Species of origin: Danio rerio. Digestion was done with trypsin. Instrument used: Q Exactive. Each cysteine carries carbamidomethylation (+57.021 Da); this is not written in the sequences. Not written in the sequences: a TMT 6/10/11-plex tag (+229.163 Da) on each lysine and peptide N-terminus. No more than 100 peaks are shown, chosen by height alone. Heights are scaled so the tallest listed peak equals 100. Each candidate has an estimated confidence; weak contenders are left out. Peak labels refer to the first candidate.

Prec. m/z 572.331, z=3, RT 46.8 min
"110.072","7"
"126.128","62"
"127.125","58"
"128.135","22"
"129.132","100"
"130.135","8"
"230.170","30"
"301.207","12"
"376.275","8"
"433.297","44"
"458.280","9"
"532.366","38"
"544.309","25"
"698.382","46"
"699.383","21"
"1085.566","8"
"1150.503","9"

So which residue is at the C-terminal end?
Lysine (K).

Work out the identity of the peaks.
376.275 (y1 +K); 433.297 (y2 +G); 532.366 (y3 +V); 301.207 (b1 +A); 544.309 (b3 +WG); 698.382 (b5 +PG); 230.170 (intact tag); 126.128 (reporter); 127.125 (reporter); 128.135 (reporter); 129.132 (reporter); 130.135 (reporter); 699.383 (b5 M+1)

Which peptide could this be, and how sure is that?
AWGPGLESGVVGK
Estimated confidence: very strong

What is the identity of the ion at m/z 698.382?
That's b5 at m/z 698.382, in other words the first 5 residues (AWGPG), charge 1+.

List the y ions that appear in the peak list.
y1, y2 and y3.